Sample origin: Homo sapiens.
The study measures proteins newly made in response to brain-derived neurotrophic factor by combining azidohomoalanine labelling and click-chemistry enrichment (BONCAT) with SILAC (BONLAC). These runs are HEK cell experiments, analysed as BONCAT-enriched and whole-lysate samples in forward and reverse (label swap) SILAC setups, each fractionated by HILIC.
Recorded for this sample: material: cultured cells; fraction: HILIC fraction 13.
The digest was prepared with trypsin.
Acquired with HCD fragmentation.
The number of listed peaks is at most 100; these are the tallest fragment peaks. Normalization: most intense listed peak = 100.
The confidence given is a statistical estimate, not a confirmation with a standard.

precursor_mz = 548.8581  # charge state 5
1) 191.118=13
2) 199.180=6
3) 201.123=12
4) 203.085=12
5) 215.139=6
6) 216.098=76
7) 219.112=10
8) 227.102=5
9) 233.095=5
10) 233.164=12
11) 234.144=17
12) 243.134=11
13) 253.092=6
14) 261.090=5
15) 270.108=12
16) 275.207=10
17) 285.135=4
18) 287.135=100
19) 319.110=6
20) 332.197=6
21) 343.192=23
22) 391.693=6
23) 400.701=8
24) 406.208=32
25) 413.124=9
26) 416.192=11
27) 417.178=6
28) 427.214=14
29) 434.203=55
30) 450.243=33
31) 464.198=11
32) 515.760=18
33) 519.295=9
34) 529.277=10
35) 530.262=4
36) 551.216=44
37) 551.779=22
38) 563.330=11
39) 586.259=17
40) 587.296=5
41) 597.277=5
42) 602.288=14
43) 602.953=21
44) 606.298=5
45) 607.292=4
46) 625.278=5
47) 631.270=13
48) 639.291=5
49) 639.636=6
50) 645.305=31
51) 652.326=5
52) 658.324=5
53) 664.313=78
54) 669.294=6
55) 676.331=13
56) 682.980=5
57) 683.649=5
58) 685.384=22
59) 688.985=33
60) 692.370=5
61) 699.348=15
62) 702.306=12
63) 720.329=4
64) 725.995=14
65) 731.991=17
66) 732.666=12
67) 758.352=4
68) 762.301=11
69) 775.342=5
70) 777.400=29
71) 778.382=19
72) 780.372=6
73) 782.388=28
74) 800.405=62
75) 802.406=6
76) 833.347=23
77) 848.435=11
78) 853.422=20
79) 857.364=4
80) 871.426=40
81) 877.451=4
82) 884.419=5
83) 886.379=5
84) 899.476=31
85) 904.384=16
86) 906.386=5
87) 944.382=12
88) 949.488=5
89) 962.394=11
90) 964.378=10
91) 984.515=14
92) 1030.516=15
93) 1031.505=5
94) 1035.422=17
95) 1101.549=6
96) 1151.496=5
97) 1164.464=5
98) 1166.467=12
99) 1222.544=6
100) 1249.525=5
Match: SQAFIEMETREDAMAMVDHC(cam)LKK, almost certain, 99%
PTMs: carbamidomethylation on C20
Calculated mass: 2739.2489 Da
Matched intensity: 51%
Cleavages seen: 15 of 22
From protein: Matrin-3 (MATR3, P43243)
Location: 533-555
Precursor neutral mass: 2739.254 Da
Residues the ladder does not order: S1-Q2, T9-R10, E11-D12, A13-M14, H19-L21
What each peak is:
int(AF-CO)	191.12
int(AM)	203.09
int(IE-CO)	215.14
b2	216.10
int(AF)	219.11
int(EM-CO)	233.10
int(IE)	243.13
int(DH)	253.09
int(EM)	261.09
b3-NH3	270.11
y2	275.21
b3	287.14
int(AFI)	332.20
y5 2+	343.19
y6 2+	400.70
a4	406.21
int(DHC(cam))	413.12
b4-H2O	416.19
b4-NH3	417.18
b4	434.20
y7 2+	450.24
y8 2+	515.76
b5-H2O	529.28
b5-NH3	530.26
b10 2+	597.28
y15 3+	602.29
y16 3+	645.31
y11 2+	652.33
b6-H2O	658.32
b6	676.33
y5	685.38
y17 3+	688.99
y18 3+	731.99
y6-H2O	782.39
y6	800.41
y7	899.48
y8	1030.52
y9	1101.55